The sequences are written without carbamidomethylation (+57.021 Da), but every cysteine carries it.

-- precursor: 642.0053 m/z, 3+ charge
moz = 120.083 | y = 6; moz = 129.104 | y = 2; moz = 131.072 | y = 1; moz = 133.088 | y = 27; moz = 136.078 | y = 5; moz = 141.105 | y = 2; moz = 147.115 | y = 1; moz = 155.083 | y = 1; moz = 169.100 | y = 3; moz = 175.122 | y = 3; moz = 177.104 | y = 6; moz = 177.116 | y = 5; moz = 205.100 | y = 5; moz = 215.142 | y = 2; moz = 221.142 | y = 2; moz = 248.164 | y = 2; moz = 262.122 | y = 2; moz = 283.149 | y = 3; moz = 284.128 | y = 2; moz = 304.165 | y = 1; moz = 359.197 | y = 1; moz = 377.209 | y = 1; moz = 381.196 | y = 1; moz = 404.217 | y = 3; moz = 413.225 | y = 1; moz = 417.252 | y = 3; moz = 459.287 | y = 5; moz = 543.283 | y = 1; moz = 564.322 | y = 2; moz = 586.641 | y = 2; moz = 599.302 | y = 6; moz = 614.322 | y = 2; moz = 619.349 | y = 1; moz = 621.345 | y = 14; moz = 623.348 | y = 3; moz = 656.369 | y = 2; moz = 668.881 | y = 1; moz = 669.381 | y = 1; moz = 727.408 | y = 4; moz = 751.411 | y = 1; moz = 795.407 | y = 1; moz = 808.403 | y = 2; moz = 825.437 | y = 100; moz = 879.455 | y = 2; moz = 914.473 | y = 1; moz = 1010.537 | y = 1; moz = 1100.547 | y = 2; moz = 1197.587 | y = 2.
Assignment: IKADDLAPGEYQFVETK (confidence 99%)
Chemical formula: C87H134N20O29
Monoisotopic mass: 1922.9626 Da
Precursor mass error: +16.4 ppm
Cleavages seen: 10 of 16
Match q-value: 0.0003
Taxon: Brochothrix thermosphacta
Order taken from the database: I1-D5, G9-E10, F13-V14
Fragment ions: 147.115: y1+, 248.164: y2+, 377.209: y3+, 623.348: y5+, 751.411: y6+, 914.473: y7+, 1100.547: y9+, 1197.587: y10+, 599.302: y10++, 543.283: b5+, 656.369: b6+, 727.408: b7+, 1010.537: b10+, 129.104: y1-H2O+, 359.197: y3-H2O+, 404.217: b8-NH3++, 120.083: immonium F, 136.078: immonium Y

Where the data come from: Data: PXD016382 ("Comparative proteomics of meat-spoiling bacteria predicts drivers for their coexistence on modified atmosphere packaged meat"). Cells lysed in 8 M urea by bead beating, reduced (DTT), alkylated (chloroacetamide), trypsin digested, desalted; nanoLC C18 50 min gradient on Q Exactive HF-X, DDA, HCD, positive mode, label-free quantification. Conditions of this sample: material: bacterial cells; medium: meat simulation medium; time: exponential growth phase. Cleaved with trypsin. Instrument = Q Exactive HF-X; fragmentation = HCD.